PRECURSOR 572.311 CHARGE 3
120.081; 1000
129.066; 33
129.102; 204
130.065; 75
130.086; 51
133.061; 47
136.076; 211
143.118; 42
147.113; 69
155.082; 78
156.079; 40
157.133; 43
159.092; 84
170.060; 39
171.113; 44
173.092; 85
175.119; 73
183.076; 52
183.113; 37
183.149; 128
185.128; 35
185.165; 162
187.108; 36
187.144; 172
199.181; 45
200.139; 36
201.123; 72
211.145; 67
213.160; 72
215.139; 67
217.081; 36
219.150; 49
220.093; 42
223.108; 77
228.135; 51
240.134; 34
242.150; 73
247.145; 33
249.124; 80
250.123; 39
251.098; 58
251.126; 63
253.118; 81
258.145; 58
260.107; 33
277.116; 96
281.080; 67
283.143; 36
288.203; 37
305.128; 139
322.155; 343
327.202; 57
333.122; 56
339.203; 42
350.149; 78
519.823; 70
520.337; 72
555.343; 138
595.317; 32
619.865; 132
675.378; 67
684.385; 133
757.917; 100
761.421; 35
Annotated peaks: 120.08: immonium F, 173.09: a2+, 183.08: b2-H2O+, 228.14: AGV internal, 519.82: y9++, 555.34: y10++, 619.87: y11++, 675.38: y12-H2O++, 684.39: y12++, 757.92: y13++
Sequence: EAFEEAGVLLLRPRD
Reliability: very likely, 85%
Next best: none in contention
PTMs: none; Theoretical neutral mass: 1713.9050 Da; Bond coverage: 5 of 14; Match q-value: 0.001; Peptide ends: one end was not made by the enzyme; Residues the ladder does not order: E1-A2, G7-D15

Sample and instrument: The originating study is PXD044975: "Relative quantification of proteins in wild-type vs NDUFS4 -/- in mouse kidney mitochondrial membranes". Sample origin: Mus musculus. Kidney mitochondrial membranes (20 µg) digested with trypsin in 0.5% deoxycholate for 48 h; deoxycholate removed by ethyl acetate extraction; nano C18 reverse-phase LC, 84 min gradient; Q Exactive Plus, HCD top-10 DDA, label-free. Conditions of this sample: material: kidney mitochondrial membranes; genotype: wild type; health: healthy; time: age 4-5 weeks. Digest: trypsin. Peptides were fragmented with HCD.